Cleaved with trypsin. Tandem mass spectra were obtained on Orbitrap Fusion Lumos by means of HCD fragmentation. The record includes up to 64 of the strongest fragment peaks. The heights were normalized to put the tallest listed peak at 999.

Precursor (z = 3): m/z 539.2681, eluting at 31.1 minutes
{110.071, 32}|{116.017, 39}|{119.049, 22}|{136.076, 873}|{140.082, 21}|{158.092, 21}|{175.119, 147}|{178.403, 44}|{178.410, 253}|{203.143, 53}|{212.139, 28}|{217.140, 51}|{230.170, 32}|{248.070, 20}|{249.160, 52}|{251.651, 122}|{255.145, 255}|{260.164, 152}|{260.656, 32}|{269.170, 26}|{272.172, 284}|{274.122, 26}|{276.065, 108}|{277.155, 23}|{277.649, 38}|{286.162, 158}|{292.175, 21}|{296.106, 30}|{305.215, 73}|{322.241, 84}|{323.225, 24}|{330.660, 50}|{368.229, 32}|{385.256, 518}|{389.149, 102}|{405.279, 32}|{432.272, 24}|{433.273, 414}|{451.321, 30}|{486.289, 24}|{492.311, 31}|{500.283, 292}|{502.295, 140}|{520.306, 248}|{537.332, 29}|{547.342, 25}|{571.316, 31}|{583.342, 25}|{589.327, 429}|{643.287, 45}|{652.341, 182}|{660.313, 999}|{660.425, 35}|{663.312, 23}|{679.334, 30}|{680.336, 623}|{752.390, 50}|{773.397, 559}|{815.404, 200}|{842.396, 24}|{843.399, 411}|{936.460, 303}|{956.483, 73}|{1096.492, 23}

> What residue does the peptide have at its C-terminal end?
It is arginine (R).

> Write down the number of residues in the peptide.
It contains 10 residues.

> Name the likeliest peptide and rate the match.
1. [TMTpro]-QSC[Carbamidomethyl]YLC[Carbamidomethyl]DLPR (99%)

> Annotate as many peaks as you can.
136.08 = immonium Y | 158.09 = y1-NH3 | 175.12 = y1 | 248.07 = int SC[Carbamidomethyl] | 249.16 = int YL-CO | 255.15 = y2-NH3 | 272.17 = y2 | 274.12 = int LC[Carbamidomethyl] | 276.07 = int C[Carbamidomethyl]D | 277.16 = int YL | 305.22 = cleaved tag | 330.66 = y5++ | 368.23 = y3-NH3 | 385.26 = y3 | 389.15 = int LC[Carbamidomethyl]D | 405.28 = a1 | 433.27 = b1 | 492.31 = a2 | 500.28 = y4 | 502.30 = b2-H2O | 520.31 = b2 | 643.29 = y5-NH3 | 652.34 = a3 | 660.31 = y5 | 663.31 = b3-NH3 | 680.34 = b3 | 773.40 = y6 | 815.40 = a4 | 843.40 = b4 | 936.46 = y7 | 956.48 = b5 | 1096.49 = y8

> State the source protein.
Interferon regulatory factor 2-binding protein 2 (IRF2BP2, Q7Z5L9), residues 14 to 23 (not unique: other genes encoding it, 1).